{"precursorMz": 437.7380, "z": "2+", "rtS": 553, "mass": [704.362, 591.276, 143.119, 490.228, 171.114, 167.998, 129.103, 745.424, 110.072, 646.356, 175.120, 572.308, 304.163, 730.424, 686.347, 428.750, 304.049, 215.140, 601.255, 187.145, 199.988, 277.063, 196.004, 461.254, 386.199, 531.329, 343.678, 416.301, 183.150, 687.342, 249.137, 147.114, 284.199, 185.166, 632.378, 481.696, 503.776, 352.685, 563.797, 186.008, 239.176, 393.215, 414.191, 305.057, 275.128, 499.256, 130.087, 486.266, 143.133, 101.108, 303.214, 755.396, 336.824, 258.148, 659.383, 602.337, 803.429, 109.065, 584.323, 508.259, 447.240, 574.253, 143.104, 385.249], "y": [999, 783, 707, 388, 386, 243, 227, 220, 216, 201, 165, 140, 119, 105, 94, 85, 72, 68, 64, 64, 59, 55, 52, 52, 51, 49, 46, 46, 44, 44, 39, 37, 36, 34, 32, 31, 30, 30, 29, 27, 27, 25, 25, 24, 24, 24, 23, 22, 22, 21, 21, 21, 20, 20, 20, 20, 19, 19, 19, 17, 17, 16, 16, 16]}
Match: AVLTGEER, 99%
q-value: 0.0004; Measured neutral mass: 873.461 Da; Order not shown by the fragments: G5-E6
Labelled peaks:
- y1, 175.12
- y2, 304.16
- y4, 490.23
- y5, 591.28
- y6, 704.36
- y6++, 352.69
- y7, 803.43
- b2, 171.11
- b3, 284.20
- b4, 385.25
- y5-NH3, 574.25
- y6-H2O, 686.35
- y6-NH3, 687.34
- y6-H2O++, 343.68
- y7-H2O++, 393.22
- a2, 143.12
- internal LT-CO, 187.15
- internal LT, 215.14

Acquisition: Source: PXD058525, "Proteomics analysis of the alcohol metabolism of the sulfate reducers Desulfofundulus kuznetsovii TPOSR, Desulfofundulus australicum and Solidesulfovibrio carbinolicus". Sample details: material: cells; genotype: wild type; treatment: electron donor: ethanol; dose: 20 mM; medium: sulfate basal medium with cobalt and vitamin B12; time: mid-exponential phase. The peptides come from proteins digested with trypsin. Fragmentation by HCD; spectra measured on Orbitrap Exploris 480.